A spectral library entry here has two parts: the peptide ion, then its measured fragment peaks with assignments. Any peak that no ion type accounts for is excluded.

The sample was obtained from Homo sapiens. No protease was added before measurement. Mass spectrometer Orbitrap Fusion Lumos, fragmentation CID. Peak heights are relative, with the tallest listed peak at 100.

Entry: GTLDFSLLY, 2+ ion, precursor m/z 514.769
182.081 19 y1
295.165 12 y2
314.208 4 internal-SLL
387.187 15 b4
408.249 17 y3
495.281 100 y4
534.255 99 b5
621.283 16 b6
642.350 19 y5
716.363 4 b7-H2O
734.371 8 b7
757.376 5 y6
829.444 17 b8-H2O
847.456 41 b8
Probability correct: 0.99